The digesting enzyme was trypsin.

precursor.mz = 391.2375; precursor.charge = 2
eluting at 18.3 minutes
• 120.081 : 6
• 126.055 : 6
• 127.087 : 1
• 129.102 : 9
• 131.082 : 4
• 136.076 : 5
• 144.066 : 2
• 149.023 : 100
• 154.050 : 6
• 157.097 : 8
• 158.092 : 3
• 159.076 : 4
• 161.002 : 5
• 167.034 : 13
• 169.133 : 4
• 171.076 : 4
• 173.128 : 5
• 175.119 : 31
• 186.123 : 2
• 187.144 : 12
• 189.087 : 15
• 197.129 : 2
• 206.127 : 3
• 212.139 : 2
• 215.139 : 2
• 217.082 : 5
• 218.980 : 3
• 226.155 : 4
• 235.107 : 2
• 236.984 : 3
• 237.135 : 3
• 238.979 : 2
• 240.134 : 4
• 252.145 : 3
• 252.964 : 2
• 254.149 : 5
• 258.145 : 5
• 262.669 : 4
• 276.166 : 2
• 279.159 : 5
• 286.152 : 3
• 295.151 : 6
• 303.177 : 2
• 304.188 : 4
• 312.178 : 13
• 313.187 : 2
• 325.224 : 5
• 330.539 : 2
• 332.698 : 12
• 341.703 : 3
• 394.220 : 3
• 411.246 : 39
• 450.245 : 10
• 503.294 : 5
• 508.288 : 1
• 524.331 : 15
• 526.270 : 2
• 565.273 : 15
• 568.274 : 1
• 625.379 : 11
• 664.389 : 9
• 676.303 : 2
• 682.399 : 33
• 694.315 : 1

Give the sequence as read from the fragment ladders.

The uncharged mass of the precursor at m/z 391.2375 (2+) is 780.460 Da.

Beginning at water plus a proton (19.018), read the y ions from the C-terminus:
y1 175.119: +156.101 = R
y2 312.178: +137.059 = H
y3 411.246: +99.068 = V
y4 524.331: +113.085 = L/I
y5 625.379: +101.048 = T
y6 682.399: +57.020 = G
Last y -> MH+ (whole peptide): 99.07 = V

From a start of one proton (1.007), the b ions read from the N-terminal end:
b(n) 157.097: +156.090 = possibly R, or G + V
b(n) 258.145: +101.048 = T

With a calculated mass of 780.461 Da, VGTIVHR is the matched peptide. The masses do not tell L from I, so that choice is not read from the ladders.

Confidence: very strong
Peaks accounted for:
175.119,y1+
312.178,y2+
411.246,y3+
524.331,y4+
262.669,y4++
625.379,y5+
682.399,y6+
341.703,y6++
157.097,b2+
258.145,b3+
158.092,y1-NH3+
295.151,y2-NH3+
394.220,y3-NH3+
664.389,y6-H2O+
332.698,y6-H2O++
240.134,b3-H2O+
129.102,a2+
131.082,GT-CO internal
159.076,GT internal
187.144,TI-CO internal
197.129,TI-H2O internal
215.139,TI internal
237.135,VH internal